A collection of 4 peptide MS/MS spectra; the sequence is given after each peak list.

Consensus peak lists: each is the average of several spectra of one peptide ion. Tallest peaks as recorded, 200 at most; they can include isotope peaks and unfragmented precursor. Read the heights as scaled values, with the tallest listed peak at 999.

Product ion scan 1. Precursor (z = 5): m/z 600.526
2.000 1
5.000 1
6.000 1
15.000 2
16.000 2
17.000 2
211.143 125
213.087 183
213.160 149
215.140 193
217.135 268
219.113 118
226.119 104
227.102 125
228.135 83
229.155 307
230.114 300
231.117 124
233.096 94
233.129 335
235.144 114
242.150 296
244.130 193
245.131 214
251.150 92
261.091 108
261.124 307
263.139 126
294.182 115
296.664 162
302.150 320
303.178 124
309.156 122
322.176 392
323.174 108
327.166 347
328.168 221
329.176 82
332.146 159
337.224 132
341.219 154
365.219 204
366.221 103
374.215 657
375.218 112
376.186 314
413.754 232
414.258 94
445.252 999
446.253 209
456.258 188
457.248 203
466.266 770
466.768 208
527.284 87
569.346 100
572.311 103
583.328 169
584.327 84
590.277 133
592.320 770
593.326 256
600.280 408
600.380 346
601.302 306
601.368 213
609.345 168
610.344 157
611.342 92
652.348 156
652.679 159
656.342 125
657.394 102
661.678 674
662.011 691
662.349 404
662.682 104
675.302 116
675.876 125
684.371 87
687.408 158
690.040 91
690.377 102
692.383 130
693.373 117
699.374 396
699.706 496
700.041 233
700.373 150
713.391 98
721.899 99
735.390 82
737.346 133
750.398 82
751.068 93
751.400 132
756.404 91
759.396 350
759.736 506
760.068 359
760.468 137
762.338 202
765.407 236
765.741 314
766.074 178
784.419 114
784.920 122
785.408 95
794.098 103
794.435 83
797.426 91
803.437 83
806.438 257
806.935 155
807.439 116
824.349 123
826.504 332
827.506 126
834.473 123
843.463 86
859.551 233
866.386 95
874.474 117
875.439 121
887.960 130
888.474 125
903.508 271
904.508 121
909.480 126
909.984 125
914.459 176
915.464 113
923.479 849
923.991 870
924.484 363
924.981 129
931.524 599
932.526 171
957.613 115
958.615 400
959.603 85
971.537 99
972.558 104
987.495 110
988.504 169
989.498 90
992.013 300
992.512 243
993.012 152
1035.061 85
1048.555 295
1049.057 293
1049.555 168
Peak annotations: 303.178 y_2, 374.215 y_3, 445.252 y_4, 592.320 y_5, 296.664 y_5(2+), 903.508 y_8, 874.474 y_15(2+), 456.258 b_4, 569.346 b_5, 675.876 b_12(2+), 887.960 b_15(2+), 923.479 b_16(2+), 992.013 b_17(2+), 661.678 b_17(3+), 1048.555 b_18(2+), 699.374 b_18(3+), 765.407 b_20(3+), 909.480 y_16-NH3(2+), 797.426 b_14-H2O(2+), 750.398 prec(4+), 375.218 y_3 isotope, 446.253 y_4 isotope, 593.326 y_5 isotope, 662.011 b_17(3+) isotope, 662.349 b_17(3+) 2nd isotope, 662.682 b_17(3+) 3rd isotope, 699.706 b_18(3+) isotope, 700.041 b_18(3+) 2nd isotope, 700.373 b_18(3+) 3rd isotope, 765.741 b_20(3+) isotope, 766.074 b_20(3+) 2nd isotope, 888.474 b_15(2+) isotope, 904.508 y_8 isotope, 909.984 y_16-NH3(2+) isotope, 923.991 b_16(2+) isotope, 924.484 b_16(2+) 2nd isotope, 924.981 b_16(2+) 3rd isotope, 992.512 b_17(2+) isotope, 993.012 b_17(2+) 2nd isotope, 1049.057 b_18(2+) isotope, 1049.555 b_18(2+) 2nd isotope
What it could be:
#1 RVAELNPDRLSVFNYAHLPTIFAAQR [99%]
Formula: C136H212N40O37
Share of listed intensity explained: 40%

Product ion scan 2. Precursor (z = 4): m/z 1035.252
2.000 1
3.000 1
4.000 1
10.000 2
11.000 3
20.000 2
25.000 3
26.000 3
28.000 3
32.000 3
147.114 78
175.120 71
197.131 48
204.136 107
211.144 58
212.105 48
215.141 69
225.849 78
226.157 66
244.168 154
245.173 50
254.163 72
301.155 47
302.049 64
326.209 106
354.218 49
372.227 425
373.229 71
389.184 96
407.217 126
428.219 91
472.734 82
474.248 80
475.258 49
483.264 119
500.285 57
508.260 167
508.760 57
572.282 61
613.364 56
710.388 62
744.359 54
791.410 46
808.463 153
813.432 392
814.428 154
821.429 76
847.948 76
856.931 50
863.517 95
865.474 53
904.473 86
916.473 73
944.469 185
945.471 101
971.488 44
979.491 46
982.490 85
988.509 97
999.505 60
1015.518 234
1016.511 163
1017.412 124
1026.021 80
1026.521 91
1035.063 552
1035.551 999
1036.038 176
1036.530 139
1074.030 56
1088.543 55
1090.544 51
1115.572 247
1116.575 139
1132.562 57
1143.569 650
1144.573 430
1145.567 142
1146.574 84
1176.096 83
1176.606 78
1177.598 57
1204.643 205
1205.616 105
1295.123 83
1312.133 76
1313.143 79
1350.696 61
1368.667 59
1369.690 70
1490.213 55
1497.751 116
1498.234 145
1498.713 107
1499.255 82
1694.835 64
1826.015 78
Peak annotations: 147.114 y_1, 204.136 y_2, 372.227 y_4, 500.285 y_5, 613.364 y_6, 863.517 y_8, 1204.643 y_11, 904.473 y_16(2+), 1176.096 y_20(2+), 1498.234 y_25(2+), 254.163 b_2, 474.248 b_4, 813.432 b_7, 407.217 b_7(2+), 944.469 b_8, 472.734 b_8(2+), 1015.518 b_9, 508.260 b_9(2+), 1143.569 b_10, 572.282 b_10(2+), 1368.667 b_12, 1694.835 b_28(2+), 354.218 y_4-H2O, 483.264 y_5-NH3, 1090.544 y_10-NH3, 1074.030 y_19-H2O(2+), 1295.123 y_22-H2O(2+), 1350.696 b_12-H2O, 916.473 a_8, 1115.572 a_10, 197.131 internal-LT-H2O, 211.144 internal-PL, 215.141 internal-LT, 389.184 internal-PQY, 373.229 y_4 isotope, 475.258 b_4 isotope, 508.760 b_9(2+) isotope, 814.428 b_7 isotope, 945.471 b_8 isotope, 1016.511 b_9 isotope, 1116.575 a_10 isotope, 1144.573 b_10 isotope, 1145.567 b_10 2nd isotope, 1146.574 b_10 3rd isotope, 1176.606 y_20(2+) isotope, 1369.690 b_12 isotope, 1498.713 y_25(2+) isotope
What it could be:
#1 RPGYPLEMAQPQYQQWLEDHLTHN(+0.98)PEDLHLQPAGK [98%]
Formula: C185H273N51O56S
Share of listed intensity explained: 57%

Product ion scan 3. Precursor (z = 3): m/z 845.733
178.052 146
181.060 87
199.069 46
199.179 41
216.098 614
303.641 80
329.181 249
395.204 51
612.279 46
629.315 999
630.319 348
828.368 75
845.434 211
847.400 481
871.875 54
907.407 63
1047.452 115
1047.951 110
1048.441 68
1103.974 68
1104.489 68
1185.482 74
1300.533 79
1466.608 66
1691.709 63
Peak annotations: 395.204 y_3, 629.315 y_5, 907.407 y_7, 828.368 y_13(2+), 871.875 y_14(2+), 1047.452 y_17(2+), 1103.974 y_18(2+), 216.098 b_2, 329.181 b_3, 1104.489 b_10, 612.279 y_5-NH3, 199.069 b_2-NH3, 630.319 y_5 isotope, 1047.951 y_17(2+) isotope, 1048.441 y_17(2+) 2nd isotope
What it could be:
#1 SQLITSYSHSK(+4.03)DYNYDPHYGR [90%]
Formula: C112H155[2H]4N31O37
Share of listed intensity explained: 69%

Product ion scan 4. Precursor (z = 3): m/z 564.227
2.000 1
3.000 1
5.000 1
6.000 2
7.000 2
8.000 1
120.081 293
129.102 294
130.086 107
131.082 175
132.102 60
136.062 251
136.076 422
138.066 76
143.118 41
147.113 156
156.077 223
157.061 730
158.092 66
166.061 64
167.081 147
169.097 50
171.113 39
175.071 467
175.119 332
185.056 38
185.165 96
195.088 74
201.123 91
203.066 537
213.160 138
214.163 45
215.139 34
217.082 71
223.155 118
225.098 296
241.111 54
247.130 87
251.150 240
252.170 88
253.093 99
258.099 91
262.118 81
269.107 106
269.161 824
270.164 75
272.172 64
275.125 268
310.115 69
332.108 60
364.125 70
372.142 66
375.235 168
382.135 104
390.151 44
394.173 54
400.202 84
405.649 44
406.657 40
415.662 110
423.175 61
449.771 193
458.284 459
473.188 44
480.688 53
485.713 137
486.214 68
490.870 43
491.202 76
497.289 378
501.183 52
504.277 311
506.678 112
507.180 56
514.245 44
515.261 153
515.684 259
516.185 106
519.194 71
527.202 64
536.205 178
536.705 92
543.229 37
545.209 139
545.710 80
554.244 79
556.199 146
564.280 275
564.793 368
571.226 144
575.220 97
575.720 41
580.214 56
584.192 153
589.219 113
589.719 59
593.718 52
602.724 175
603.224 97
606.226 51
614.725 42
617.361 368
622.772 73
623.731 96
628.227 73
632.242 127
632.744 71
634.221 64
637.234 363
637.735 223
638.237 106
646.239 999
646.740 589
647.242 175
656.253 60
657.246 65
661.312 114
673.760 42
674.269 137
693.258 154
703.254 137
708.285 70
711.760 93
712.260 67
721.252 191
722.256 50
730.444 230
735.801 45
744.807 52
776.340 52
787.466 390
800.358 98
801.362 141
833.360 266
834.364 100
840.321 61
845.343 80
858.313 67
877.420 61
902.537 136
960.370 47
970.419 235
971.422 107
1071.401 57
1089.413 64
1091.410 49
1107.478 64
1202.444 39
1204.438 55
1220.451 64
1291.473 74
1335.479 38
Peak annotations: 132.102 y_1, 269.161 y_2, 400.202 y_3, 514.245 y_4, 661.312 y_5, 776.340 y_6, 833.360 y_7, 970.419 y_8, 485.713 y_8(2+), 1107.478 y_9, 554.244 y_9(2+), 622.772 y_10(2+), 744.807 y_12(2+), 203.066 b_2, 332.108 b_3, 584.192 b_5, 721.252 b_6, 858.313 b_7, 515.684 b_9(2+), 589.219 b_10(2+), 1291.473 b_11, 646.239 b_11(2+), 711.760 b_12(2+), 251.150 y_2-H2O, 735.801 y_12-H2O(2+), 185.056 b_2-H2O, 506.678 b_9-H2O(2+), 580.214 b_10-H2O(2+), 637.234 b_11-H2O(2+), 175.071 a_2, 556.199 a_5, 693.258 a_6, 310.115 internal-HGD, 364.125 internal-EDH-H2O, 382.135 internal-EDH, 390.151 internal-DHH, 519.194 internal-EDHH, 527.202 internal-DHHH, 120.081 imm. F, 270.164 y_2 isotope, 486.214 y_8(2+) isotope, 507.180 b_9-H2O(2+) isotope, 516.185 b_9(2+) isotope, 589.719 b_10(2+) isotope, 637.735 b_11-H2O(2+) isotope, 638.237 b_11-H2O(2+) 2nd isotope, 646.740 b_11(2+) isotope, 647.242 b_11(2+) 2nd isotope, 712.260 b_12(2+) isotope, 722.256 b_6 isotope, 834.364 y_7 isotope, 971.422 y_8 isotope
What it could be:
#1 SDEDHHHGDFNMHL [99%]
Formula: C70H95N23O25S
Share of listed intensity explained: 42%

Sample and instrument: The biological source of the sample is Escherichia coli. The fragments were produced by HCD.